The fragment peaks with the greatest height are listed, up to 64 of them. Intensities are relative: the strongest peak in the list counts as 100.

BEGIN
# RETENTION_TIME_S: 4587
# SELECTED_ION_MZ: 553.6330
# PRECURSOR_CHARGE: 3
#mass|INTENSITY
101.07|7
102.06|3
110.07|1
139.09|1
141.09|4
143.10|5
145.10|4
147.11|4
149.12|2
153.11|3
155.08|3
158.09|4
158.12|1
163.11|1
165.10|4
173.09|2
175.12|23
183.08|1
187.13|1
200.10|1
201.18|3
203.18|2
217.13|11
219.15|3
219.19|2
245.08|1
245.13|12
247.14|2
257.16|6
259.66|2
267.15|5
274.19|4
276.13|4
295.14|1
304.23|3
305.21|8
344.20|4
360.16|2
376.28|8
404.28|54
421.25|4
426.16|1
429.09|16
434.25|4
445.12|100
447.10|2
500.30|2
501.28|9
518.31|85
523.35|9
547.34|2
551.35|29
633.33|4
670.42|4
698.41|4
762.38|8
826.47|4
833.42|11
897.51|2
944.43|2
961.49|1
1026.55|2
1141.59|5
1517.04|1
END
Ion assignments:
175.12	y1
274.19	y2
421.25	y3
518.31	y4
259.66	y4^2+
633.33	y5
762.38	y6
833.42	y7
404.28	b1
551.35	b2
698.41	b3
826.47	b4
897.51	b5
1026.55	b6
1141.59	b7
158.09	y1-17
257.16	y2-17
500.30	y4-18
501.28	y4-17
944.43	y8-17
376.28	a1
523.35	a2
670.42	a3
200.10	internal QA
217.13	internal PF-28
219.15	internal FV-28
245.08	internal ED
245.13	internal PF
247.14	internal FV
267.15	internal FF-28
276.13	internal FQ
295.14	internal FF
344.20	internal PFV
360.16	internal DPF
101.07	immonium Q
102.06	immonium E
305.21	whole tag
Assignment: (itraq8)-VFFQAEDPFVR
Certainty: firm, 99%
Lower-ranked matches: -
Modified residues: an iTRAQ 8-plex tag on the N-terminus
Elemental formula: C72[13C]7H115N18[15N]O20
Error: +0.0 ppm
Explained intensity: 66%
Bond coverage: 10 of 10
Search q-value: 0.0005
Precursor neutral mass: 1657.877 Da

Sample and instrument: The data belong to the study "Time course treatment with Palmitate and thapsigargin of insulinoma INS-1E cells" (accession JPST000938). The sample is from Rattus rattus. Sample details: material: INS-1E insulinoma cells; strain: INS-1E. Proteolysis was carried out with trypsin. Data were collected with HCD fragmentation on LTQ Orbitrap Velos.